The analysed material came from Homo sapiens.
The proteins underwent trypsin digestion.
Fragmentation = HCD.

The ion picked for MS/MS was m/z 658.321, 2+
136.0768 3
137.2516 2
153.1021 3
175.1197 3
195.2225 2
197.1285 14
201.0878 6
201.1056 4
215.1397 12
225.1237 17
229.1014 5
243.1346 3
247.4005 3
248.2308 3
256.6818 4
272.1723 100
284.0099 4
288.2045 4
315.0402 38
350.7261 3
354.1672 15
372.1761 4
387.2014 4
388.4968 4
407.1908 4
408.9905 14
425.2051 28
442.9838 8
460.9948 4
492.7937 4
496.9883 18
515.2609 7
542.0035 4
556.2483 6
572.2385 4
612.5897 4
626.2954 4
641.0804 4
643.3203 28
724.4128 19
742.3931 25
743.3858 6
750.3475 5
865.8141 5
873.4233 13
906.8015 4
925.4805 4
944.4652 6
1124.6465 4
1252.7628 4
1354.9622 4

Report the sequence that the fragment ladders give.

Neutral mass 1314.627 Da (precursor m/z 658.321, 2+).

y series, reading in from the C-terminus, initial value water plus a proton (19.018):
y1 175.1197: +156.1019 = R
y2 272.1723: +97.0526 = P
y3 387.2014: +115.0291 = D
y4 515.2609: +128.0595 = Q
y5 643.3203: +128.0594 = Q
y6 742.3931: +99.0728 = V
y7 873.4233: +131.0302 = M
y8 944.4652: +71.0419 = A
From the end of the y ladder to the whole peptide (MH+): 371.17 = an unread stretch

b ladder from the N-terminus, baseline proton = 1.007:
b2 243.1346: +242.1273 = possibly E + L/I, or K + N
b3 372.1761: +129.0415 = E

Together the steps give <gap 242.1273>EAMVQQDPR, with each open stretch written as its mass.

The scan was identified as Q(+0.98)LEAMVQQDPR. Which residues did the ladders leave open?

242.1273: Q(+0.98)L, 242.127 by calculation
Whole peptide: calculated 1314.624 Da, measured 1314.627.

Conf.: 0.99
Labelled peaks:
mz,ion
175.1197,y1
272.1723,y2
387.2014,y3
515.2609,y4
643.3203,y5
742.3931,y6
873.4233,y7
944.4652,y8
243.1346,b2
372.1761,b3
626.2954,y5-NH3
225.1237,b2-H2O
354.1672,b3-H2O
425.2051,b4-H2O
556.2483,b5-H2O
215.1397,a2
201.0878,int(EA)